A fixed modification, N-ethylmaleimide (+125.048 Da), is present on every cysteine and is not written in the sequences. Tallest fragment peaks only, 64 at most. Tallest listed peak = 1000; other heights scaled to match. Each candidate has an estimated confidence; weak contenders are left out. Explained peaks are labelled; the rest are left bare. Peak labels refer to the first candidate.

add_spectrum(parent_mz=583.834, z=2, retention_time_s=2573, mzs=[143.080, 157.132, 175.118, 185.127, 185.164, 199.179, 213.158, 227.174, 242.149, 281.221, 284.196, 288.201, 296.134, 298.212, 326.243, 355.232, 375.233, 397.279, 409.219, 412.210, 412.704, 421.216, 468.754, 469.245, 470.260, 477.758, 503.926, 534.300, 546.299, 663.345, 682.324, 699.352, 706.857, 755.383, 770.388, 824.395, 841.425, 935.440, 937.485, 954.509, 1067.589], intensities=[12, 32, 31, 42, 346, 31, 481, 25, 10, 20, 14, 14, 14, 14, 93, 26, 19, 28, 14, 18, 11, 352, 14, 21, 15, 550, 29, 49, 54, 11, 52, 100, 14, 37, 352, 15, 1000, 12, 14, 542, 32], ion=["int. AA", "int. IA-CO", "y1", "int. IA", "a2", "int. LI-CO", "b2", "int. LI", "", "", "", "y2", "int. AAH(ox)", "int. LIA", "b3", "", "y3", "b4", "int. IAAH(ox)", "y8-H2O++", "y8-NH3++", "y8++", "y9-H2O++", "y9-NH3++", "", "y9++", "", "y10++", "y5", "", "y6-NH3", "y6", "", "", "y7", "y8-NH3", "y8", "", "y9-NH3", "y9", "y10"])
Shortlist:
1. VLIAAH(ox)GNSLR	90%
Modified residues: oxidation on H6
Molecular formula: C50H87N17O15
Monoisotopic mass: 1165.6568 Da
Bond coverage: 9 of 10
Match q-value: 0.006
Observed mass: 1165.653 Da

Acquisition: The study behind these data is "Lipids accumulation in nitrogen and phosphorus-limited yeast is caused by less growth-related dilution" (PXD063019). Species listed for the study: Yarrowia lipolytica and Rhodotorula toruloides. Conditions of this sample: strain: IFO0880; material: cells; method: label-free data-dependent acquisition, Orbitrap Fusion Lumos. Digestion was done with trypsin. The method of fragmentation was HCD.